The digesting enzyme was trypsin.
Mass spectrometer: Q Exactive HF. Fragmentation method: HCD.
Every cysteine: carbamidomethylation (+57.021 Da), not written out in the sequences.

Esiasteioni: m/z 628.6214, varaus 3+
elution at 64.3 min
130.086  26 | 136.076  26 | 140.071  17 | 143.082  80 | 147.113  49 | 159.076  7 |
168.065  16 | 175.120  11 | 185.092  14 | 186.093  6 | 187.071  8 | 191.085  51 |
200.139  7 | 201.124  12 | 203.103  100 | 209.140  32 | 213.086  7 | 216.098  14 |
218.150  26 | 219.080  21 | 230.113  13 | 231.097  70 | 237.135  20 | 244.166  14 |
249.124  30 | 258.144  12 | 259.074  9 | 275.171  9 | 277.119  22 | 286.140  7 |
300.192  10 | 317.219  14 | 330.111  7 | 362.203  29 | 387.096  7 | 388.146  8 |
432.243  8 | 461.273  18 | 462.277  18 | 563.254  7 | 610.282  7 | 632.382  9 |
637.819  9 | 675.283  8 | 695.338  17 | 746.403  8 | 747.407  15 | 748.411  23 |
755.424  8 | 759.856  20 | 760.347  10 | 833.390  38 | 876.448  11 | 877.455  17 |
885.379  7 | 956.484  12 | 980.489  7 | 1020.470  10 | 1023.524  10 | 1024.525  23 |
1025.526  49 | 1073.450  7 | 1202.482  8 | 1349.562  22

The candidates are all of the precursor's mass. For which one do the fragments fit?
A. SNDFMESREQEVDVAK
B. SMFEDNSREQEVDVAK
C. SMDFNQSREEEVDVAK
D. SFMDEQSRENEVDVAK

B, i.e. SMFEDNSREQEVDVAK. Matching the b and y ions to the spectrum gives 4 for A, 9 for B, 6 for C and 6 for D.

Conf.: high
What each peak is: 130.086 (y1-NH3), 147.113 (y1), 191.085 (a2), 200.139 (y2-H2O), 201.124 (y2-NH3), 218.150 (y2), 219.080 (b2), 286.140 (DVA internal), 300.192 (y3-NH3), 317.219 (y3), 432.243 (y4), 637.819 (y11^2), 695.338 (y12^2), 759.856 (y13^2), 833.390 (y14^2)